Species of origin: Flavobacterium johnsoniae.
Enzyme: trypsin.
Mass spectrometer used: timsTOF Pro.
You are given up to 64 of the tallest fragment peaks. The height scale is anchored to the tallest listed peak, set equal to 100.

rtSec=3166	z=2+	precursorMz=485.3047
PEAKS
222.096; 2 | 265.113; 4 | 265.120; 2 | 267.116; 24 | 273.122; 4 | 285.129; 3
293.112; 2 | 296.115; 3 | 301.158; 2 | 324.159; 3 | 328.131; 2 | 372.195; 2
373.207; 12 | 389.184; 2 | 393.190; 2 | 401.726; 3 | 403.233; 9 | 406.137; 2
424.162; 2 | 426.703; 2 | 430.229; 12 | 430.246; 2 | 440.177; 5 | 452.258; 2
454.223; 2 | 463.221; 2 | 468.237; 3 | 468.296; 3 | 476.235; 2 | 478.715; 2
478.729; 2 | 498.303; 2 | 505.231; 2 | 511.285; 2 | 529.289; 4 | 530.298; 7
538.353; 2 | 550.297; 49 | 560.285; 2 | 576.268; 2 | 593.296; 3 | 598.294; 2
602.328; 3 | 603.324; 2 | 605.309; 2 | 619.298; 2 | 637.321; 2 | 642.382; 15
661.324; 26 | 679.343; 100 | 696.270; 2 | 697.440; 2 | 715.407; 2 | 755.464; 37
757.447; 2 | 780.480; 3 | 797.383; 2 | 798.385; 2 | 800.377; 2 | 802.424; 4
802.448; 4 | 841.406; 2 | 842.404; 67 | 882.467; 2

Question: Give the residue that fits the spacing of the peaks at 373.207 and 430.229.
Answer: The gap amounts to 57.022; the matching residue is glycine (G) at residue mass 57.021.

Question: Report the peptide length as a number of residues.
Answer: 9 residues in total.

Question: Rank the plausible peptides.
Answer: TILLVGPEK
Certainty: 99%
Other contenders: none in contention

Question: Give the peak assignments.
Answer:
373.207,y3
430.229,y4
511.285,y5-H2O
642.382,y6
755.464,y7

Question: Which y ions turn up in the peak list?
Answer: y3, y4, y6 and y7.